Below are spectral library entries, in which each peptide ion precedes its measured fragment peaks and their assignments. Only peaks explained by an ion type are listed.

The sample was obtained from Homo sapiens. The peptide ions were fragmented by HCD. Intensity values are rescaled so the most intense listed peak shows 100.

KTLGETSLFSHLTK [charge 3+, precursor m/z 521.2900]
110.072  31% (Imm-H)
120.082  62% (Imm-F)
129.103  77% (y1-H2O)
130.087  25% (y1-NH3)
147.114  43% (y1)
187.145  30% (TL-CO internal)
215.140  15% (TL internal)
248.162  20% (y2)
251.152  22% (HL internal)
338.184  15% (SHL internal)
366.708  23% (y6++)
485.253  15% (LFSH internal)
498.305  19% (y4)
515.622  18% (parent-NH3+++)
529.304  18% (b5)
585.339  64% (y5)
699.372  29% (b7-H2O)
717.385  51% (b7)
732.409  100% (y6)
830.467  21% (b8)
845.492  25% (y7)
932.528  21% (y8)
Assignment confidence: high